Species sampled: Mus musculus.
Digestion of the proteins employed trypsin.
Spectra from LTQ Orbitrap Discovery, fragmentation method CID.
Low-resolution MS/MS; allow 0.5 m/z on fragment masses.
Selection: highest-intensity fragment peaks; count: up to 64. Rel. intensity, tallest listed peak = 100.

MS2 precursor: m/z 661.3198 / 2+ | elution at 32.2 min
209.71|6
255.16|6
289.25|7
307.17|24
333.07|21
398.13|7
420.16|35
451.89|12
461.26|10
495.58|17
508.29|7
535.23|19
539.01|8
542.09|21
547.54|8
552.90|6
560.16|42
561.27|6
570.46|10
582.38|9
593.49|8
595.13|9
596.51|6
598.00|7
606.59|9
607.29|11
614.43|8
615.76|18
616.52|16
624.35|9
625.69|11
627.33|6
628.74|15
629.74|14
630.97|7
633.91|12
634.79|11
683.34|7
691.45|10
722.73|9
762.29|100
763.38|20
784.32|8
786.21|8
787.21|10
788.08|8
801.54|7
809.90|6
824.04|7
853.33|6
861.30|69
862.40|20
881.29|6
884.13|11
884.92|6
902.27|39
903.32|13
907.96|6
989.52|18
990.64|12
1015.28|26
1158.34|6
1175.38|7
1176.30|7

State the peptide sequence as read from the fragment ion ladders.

With a charge of 2+, the precursor at m/z 661.3198 amounts to 1320.625 Da as a neutral molecule.

y series from the C-terminal end, starting value H2O + H+ (19.018):
y2 307.17: +288.15 = a gap that may be C(+57.02) + K/Q (this step gives no order)
y3 420.16: +112.99 = L/I
y4 535.23: +115.07 = D
y6 762.29: +227.06 = a gap that may be A + R, or K/Q + V, or L/I + N (this step gives no order)
y7 861.30: +99.01 = V
y8 989.52: +128.22 = K/Q
The last y ion falls 332.11 short of MH+, which corresponds to an unassigned stretch

b ions in order from the N-terminus, measured from a proton (1.007):
b(n) 333.07: +332.06 = an unassigned stretch
b(n) 461.26: +128.19 = K/Q
b(n) 560.16: +98.90 = V
b(n) 787.21: +227.05 = a gap that may be A + R, or K/Q + V, or L/I + N (this step gives no order)
b(n) 902.27: +115.06 = D
b(n) 1015.28: +113.01 = L/I
b(n) 1175.38: +160.10 = C(+57.02)
From the last b ion up to MH+ less water: 128.24 = K/Q

What the steps support is [332.06 Da](K/Q)V[227.05 Da]DLC[Carbamidomethyl](K/Q); they leave the rest open. Mass does not tell L from I, so L stands for either.

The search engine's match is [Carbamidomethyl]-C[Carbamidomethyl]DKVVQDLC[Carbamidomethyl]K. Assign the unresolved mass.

The gap of 332.06 is [Carbamidomethyl]-C[Carbamidomethyl]D, calculated 332.079.
The gap of 227.05 is VQ, calculated 227.127.
Its calculated mass is 1320.617 Da, and the precursor gives 1320.625.

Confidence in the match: 90%
Ion assignments:
* 307.17 = y2
* 333.07 = b2
* 420.16 = y3
* 451.89 = b7++
* 461.26 = b3
* 535.23 = y4
* 542.09 = b4-H2O
* 552.90 = y9++
* 560.16 = b4
* 561.27 = b4 13C
* 762.29 = y6
* 763.38 = y6 13C
* 787.21 = b6
* 861.30 = y7
* 862.40 = y7 13C
* 902.27 = b7
* 903.32 = b7 13C
* 989.52 = y8
* 990.64 = y8 13C
* 1015.28 = b8
* 1158.34 = b9-NH3
* 1175.38 = b9